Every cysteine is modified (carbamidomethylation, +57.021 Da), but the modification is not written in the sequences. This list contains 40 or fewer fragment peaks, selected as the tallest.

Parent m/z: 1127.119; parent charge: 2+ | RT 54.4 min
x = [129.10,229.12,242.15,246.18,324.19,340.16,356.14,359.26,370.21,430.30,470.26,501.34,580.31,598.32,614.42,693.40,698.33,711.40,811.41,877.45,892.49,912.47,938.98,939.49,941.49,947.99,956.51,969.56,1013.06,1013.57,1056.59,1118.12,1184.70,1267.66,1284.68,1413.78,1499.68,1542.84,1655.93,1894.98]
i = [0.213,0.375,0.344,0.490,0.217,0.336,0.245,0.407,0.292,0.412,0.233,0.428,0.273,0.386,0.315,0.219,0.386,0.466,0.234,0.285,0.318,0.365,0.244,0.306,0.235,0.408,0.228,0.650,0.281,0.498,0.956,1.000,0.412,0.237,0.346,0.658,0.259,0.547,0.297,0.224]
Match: EVLQQLETQKSPEELAALVK [99%]
Elemental formula: C99H169N25O34
Source protein: Geranylgeranyl transferase type-2 subunit alpha (RABGGTA, Q92696)
Taxon: Homo sapiens
Peak identities:
129.10 → y(1)-H2O
229.12 → b(2)
242.15 → int LQ
246.18 → y(2)
324.19 → b(3)-H2O
356.14 → int PEE
359.26 → y(3)
370.21 → int LQQ
430.30 → y(4)
470.26 → b(4)
501.34 → y(5)
580.31 → b(5)-H2O
598.32 → b(5)
614.42 → y(6)
693.40 → b(6)-H2O
711.40 → b(6)
811.41 → b(14)-H2O^2+
892.49 → y(16)^2+
912.47 → b(16)^2+
938.98 → b(17)-H2O^2+
939.49 → b(17)-NH3^2+
941.49 → b(8)
947.99 → b(17)^2+
956.51 → y(17)^2+
969.56 → y(9)
1013.06 → y(18)^2+
1013.57 → y(18)^2+ iso1
1056.59 → y(10)
1118.12 → precursor-H2O^2+
1184.70 → y(11)
1267.66 → b(11)-NH3
1284.68 → b(11)
1413.78 → y(13)
1542.84 → y(14)
1655.93 → y(15)
1894.98 → b(17)

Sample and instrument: organism=Homo sapiens. Proteins were subjected to digestion with trypsin. Spectra were acquired by HCD fragmentation.